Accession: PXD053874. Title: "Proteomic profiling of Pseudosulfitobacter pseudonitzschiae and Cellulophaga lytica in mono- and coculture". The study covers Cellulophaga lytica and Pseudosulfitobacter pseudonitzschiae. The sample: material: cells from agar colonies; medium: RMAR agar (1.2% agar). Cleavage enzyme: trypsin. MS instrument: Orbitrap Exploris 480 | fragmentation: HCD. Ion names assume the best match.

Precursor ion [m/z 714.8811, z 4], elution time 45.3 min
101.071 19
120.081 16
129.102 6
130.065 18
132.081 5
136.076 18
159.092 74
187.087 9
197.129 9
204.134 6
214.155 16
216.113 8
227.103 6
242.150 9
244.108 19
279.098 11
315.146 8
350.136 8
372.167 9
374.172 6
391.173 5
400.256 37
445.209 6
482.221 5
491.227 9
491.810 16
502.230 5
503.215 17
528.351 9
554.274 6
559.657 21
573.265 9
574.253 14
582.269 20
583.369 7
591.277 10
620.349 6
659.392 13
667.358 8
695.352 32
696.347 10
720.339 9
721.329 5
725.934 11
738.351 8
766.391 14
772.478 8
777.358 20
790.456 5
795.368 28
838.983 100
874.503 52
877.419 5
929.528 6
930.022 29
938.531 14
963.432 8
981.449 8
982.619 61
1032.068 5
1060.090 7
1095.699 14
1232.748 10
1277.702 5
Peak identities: 838.983 is y15++; 159.092 is Imm-W; 982.619 is y9; 874.503 is y16++; 400.256 is y4; 695.352 is PEFAHL internal; 930.022 is y17-NH3++; 795.368 is b7; 559.657 is y15+++; 777.358 is b7-H2O; 582.269 is PEFAH internal; 101.071 is a1; 244.108 is GW internal; 136.076 is Imm-Y; 503.215 is b4-NH3; 120.081 is Imm-F; 491.810 is y9++; 214.155 is a2; 938.531 is y17++; 1095.699 is y10; 574.253 is b5-NH3; 659.392 is y6; 725.934 is y13++; 279.098 is YD internal; 591.277 is b5; 1232.748 is y11; 372.167 is GWQ internal; 197.129 is PV internal; 573.265 is b5-H2O; 528.351 is y5; 242.150 is b2; 720.339 is b6-H2O; 350.136 is YDA internal; 216.113 is GW-CO internal; 315.146 is WQ internal; 738.351 is b6; 981.449 is b8; 772.478 is y7; 963.432 is b8-H2O; 583.369 is PLIMK internal; 1060.090 is y19++; 129.102 is y1-H2O; 929.528 is y17-H2O++; 204.134 is y2; 374.172 is PEF internal; 227.103 is PE internal; 445.209 is APEF internal; 790.456 is y14++; 502.230 is b4-H2O
Proposed peptide: QLYDAFGWQAPEFAHLPLIMKPVGK 99%
Theoretical neutral mass: 2855.4833 Da; Mass error: +4.2 ppm; Matched intensity: 88%; Bonds covered: 17 of 24; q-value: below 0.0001; From protein: Glutamate--tRNA ligase (gltX, F0RHB1); Protein positions: 234-258; Taxon: Cellulophaga lytica; Observed mass: 2855.495 Da; Stretches of unproven order: Q1-L2, Y3-A5, F13-A14, P17-L18, P22-V23, G24-K25